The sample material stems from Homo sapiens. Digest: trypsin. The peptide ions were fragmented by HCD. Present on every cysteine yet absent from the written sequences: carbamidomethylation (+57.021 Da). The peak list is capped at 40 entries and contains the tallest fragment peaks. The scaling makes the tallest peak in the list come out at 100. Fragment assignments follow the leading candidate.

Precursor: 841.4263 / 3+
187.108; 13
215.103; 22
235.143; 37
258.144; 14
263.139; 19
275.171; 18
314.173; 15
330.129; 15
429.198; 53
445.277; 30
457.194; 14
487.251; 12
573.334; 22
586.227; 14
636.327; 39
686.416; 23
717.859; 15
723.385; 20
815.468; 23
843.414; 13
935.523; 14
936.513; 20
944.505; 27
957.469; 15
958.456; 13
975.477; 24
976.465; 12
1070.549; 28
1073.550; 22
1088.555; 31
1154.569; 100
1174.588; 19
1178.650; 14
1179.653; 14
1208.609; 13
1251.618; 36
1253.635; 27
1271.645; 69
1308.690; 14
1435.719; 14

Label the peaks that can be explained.
275.171 = y2 +QK, 445.277 = y4 +AV, 573.334 = y5 +Q, 686.416 = y6 +L, 815.468 = y7 +E, 944.505 = y8 +E, 1073.550 = y9 +E, 1174.588 = y10 +T, 1271.645 = y11 +P, 636.327 = y11^2, 717.859 = y12^2 +Y, 975.477 = b8, 1088.555 = b9 +I, 1251.618 = b10 +Y, 258.144 = y2-NH3, 1253.635 = y11-H2O, 429.198 = b7-NH3^2, 957.469 = b8-H2O, 1070.549 = b9-H2O, 457.194 = int. PTEE

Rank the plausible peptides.
[+43.0058]-YVMTKHATIYPTEEELQAVQK (0.90) or YVMTK[+43.0058]HATIYPTEEELQAVQK (0.10)

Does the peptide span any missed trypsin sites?
1, C-terminal to K5.